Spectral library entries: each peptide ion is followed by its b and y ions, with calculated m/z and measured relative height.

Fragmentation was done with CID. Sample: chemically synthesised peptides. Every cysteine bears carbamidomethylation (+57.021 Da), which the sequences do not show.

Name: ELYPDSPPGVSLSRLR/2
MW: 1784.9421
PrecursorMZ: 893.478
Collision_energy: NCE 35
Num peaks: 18
492.801 20 y9++
503.250 10 b4+
531.336 10 y4+
541.327 60 y10++
584.844 999 y11++
618.277 20 b5+
690.883 100 y13++
731.452 20 y6+
749.880 20 b14++
772.415 50 y14++
806.422 10 b15++
828.957 250 y15++
830.521 40 y7+
984.595 40 y9+
1081.648 30 y10+
1168.680 40 y11+
1380.759 10 y13+
1611.838 20 b15+

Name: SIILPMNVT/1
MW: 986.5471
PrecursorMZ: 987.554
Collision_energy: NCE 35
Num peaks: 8
427.292 10 b4+
524.344 10 b5+
561.270 999 y5+
655.385 30 b6+
674.354 370 y6+
769.428 90 b7+
787.438 110 y7+
868.496 889 b8+

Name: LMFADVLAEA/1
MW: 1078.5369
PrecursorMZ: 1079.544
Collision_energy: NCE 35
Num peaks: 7
578.264 30 b5+
617.314 10 y6+
677.333 120 b6+
790.417 240 b7+
835.420 30 y8+
861.454 400 b8+
990.496 999 b9+

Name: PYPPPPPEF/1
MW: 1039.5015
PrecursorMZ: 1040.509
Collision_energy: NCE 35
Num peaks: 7
392.182 20 y3+
489.234 60 y4+
586.287 380 y5+
683.340 70 y6+
780.393 999 y7+
875.430 30 b8+
943.456 10 y8+

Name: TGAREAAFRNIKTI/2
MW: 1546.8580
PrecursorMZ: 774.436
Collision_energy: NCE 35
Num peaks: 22
361.245 100 y3+
386.215 200 b4+
480.754 200 b9++
481.793 100 y8++
515.257 250 b5+
537.776 500 b10++
586.294 250 b6+
588.372 200 y5+
594.318 150 b11++
657.331 250 b7+
658.365 999 b12++
659.883 100 y11++
695.402 200 y12++
708.889 749 b13++
723.912 150 y13++
744.473 400 y6+
804.400 200 b8+
891.541 150 y7+
960.501 150 b9+
962.578 150 y8+
1033.615 500 y9+
1162.658 400 y10+

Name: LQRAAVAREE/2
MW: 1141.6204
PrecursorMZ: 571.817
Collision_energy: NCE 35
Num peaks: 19
242.150 119 b2+
277.103 51 y2+
337.677 17 y6++
355.719 34 b7++
398.251 339 b3+
433.204 85 y3+
433.770 999 b8++
451.246 237 y8++
469.288 152 b4+
498.291 660 b9++
504.241 372 y4+
515.275 152 y9++
540.325 745 b5+
603.310 203 y5+
639.394 406 b6+
674.347 372 y6+
710.431 406 b7+
745.384 779 y7+
995.574 34 b9+

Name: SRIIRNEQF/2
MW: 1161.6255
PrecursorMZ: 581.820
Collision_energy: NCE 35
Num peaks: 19
166.086 57 y1+
244.140 171 b2+
294.145 57 y2+
313.708 171 b5++
357.224 114 b3+
370.730 228 b6++
403.711 29 y6++
423.187 57 y3+
435.251 999 b7++
470.309 228 b4+
499.281 771 b8++
537.230 200 y4+
538.304 143 y8++
626.410 114 b5+
693.331 114 y5+
806.416 171 y6+
869.495 57 b7+
919.500 285 y7+
997.554 57 b8+

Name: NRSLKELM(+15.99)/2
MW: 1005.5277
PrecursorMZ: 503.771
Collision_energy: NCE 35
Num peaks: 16
166.053 110 y1+
271.151 30 b2+
279.137 120 y2+
300.185 10 b5++
358.183 10 b3+
364.706 70 b6++
408.180 50 y3+
421.248 280 b7++
446.750 10 y7++
471.267 999 b4+
536.275 40 y4+
599.362 280 b5+
649.359 10 y5+
728.405 200 b6+
736.391 50 y6+
841.489 230 b7+